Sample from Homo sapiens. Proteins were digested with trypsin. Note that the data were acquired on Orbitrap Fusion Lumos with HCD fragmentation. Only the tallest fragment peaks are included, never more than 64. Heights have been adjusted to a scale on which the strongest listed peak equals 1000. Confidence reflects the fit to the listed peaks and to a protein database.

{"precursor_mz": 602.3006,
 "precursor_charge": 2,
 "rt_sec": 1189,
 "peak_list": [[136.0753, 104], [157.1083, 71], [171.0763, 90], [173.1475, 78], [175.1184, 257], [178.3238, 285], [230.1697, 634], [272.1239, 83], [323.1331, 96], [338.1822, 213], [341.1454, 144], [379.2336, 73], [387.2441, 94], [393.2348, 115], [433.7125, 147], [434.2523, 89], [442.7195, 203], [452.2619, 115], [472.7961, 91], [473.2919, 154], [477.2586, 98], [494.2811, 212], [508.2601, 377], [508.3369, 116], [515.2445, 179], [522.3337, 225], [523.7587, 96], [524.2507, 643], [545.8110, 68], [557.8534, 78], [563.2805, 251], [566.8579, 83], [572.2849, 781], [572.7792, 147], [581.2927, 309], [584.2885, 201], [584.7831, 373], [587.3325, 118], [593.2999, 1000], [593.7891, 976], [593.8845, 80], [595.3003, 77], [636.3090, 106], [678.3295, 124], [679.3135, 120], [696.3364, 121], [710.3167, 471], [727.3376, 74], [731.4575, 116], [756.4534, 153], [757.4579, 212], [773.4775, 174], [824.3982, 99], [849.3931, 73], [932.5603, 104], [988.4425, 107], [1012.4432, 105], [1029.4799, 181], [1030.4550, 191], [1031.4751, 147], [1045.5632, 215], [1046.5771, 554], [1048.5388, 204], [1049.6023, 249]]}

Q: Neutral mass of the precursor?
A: Evaluating 2 × (m/z − 1.00728) gives 1202.587 Da.

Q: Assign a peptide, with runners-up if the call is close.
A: [TMT6plex]-YDSDRYR, probability 0.98

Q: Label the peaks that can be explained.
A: {"imm Y": 136.0753, "y1-H2O": 157.1083, "y1": 175.1184, "intact tag": 230.1697, "y2": 338.1822, "b1": 393.2348, "b5^2+": 433.7125, "y3-NH3": 477.2586, "y3": 494.2811, "b2": 508.2601, "b6^2+": 515.2445, "precursor-H2O^2+": 593.2999, "precursor-NH3^2+": 593.7891, "y5-H2O": 678.3295, "y5-NH3": 679.3135, "y5": 696.3364, "b4": 710.3167, "b5-NH3": 849.3931, "b6-NH3": 1012.4432, "b6": 1029.4799}

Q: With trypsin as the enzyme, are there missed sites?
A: 1, C-terminal to R5.

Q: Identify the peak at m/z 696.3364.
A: Peak at m/z 696.3364, assigned y5: the last 5 residues (SDRYR), charge 1+.

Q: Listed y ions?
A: y1, y2, y3 and y5.

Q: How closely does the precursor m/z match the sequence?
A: The expected m/z is 602.3014, making the error -1.4 ppm.